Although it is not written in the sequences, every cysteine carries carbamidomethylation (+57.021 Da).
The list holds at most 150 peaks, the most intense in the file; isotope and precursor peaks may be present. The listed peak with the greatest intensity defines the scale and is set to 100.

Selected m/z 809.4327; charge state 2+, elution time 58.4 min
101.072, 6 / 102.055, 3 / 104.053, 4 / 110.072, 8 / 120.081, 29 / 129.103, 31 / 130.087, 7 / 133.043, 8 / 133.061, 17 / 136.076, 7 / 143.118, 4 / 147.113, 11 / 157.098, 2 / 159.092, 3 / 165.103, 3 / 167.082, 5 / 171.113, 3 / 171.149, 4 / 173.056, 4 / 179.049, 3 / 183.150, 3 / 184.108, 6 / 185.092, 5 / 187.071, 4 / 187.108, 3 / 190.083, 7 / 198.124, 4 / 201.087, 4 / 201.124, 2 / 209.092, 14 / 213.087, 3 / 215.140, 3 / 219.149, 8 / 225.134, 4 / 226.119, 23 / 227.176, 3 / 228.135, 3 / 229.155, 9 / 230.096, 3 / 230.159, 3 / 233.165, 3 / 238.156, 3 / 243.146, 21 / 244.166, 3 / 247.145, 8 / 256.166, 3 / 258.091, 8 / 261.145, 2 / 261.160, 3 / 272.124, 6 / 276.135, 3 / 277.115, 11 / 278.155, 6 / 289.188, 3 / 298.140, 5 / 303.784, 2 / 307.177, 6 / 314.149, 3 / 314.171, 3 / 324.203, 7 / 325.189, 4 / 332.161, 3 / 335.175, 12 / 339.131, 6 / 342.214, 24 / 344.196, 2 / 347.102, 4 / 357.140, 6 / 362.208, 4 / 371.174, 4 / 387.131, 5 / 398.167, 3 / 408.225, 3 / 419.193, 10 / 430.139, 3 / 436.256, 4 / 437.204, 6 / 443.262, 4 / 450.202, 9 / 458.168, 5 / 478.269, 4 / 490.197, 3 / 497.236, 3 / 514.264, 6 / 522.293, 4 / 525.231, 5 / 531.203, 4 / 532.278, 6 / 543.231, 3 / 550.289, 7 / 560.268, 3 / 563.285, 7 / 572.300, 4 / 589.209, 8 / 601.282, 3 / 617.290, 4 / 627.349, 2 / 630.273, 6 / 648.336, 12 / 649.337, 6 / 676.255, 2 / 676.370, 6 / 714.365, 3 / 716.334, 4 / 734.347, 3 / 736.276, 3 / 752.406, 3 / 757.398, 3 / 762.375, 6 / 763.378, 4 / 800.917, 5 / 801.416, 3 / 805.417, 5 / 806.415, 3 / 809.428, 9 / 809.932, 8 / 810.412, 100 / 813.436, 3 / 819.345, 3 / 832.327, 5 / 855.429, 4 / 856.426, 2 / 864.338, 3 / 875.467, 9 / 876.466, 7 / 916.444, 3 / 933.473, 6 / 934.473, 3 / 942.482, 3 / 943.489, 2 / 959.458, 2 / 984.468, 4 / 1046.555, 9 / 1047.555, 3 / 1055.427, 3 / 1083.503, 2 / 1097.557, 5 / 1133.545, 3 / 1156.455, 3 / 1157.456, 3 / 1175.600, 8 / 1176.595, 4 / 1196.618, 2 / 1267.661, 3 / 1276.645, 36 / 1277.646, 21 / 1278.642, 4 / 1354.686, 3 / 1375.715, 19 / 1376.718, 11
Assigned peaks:
- 1276.645: y11
- 129.103: y1-H2O
- 342.214: b3
- 226.119: b2-NH3
- 243.146: b2
- 1277.646: y11 13C
- 1375.715: y12
- 335.175: y3
- 147.113: y1
- 1376.718: y12 13C
- 809.428: precursor++
- 1046.555: y9
- 450.202: y4
- 1175.600: y10
- 809.932: precursor++ 13C
- 324.203: b3-H2O
- 130.087: y1-NH3
- 563.285: y5
- 933.473: y8
- 101.072: Imm-Q
- 278.155: y2
- 676.370: y6
- 800.917: precursor-NH3++
- 805.417: y7
- 104.053: Imm-M
- 325.189: b3-NH3
- 225.134: b2-H2O
- 443.262: b4
- 572.300: b5
- 1176.595: y10 13C
- 1278.642: y11 13C2
- 916.444: y8-NH3
- 102.055: Imm-E
- 806.415: y7 13C
- 801.416: precursor-NH3++ 13C
- 752.406: y13++
- 942.482: b8
- 1047.555: y9 13C
- 934.473: y8 13C
- 943.489: b8 13C
Hits: {"NKVTELQEIIDGMK": 0.99}

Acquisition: Sampled organism(s): Actinia fragacea. Recorded for this sample: extract: SDT buffer protein extract, trypsin digest. Digest: trypsin. MS2 spectra: HCD, acquired on Q Exactive HF.